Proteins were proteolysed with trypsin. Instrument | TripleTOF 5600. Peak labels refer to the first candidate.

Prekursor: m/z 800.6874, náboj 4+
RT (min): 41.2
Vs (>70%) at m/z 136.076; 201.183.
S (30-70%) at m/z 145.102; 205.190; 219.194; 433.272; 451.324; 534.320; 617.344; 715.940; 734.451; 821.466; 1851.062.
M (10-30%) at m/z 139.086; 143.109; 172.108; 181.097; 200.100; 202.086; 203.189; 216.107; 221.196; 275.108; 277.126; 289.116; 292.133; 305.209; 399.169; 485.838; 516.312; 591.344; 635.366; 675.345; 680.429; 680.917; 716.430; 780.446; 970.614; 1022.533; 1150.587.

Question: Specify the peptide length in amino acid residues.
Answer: Peptide length = 20 residues.

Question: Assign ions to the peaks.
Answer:
y1	451.32
y3++	485.84
y6++	680.43
y7++	715.94
y10	1851.06
b1	433.27
b2	534.32
b3	635.37
b5	821.47
b7	1022.53
b8	1150.59
b2-H2O	516.31
b4-H2O	716.43
internal SNS	289.12
imm Y	136.08

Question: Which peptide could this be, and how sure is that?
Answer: [+304.2054]-QTTVSNSQQAYQEAFEISK[+304.2054]K[+304.2054] [0.99]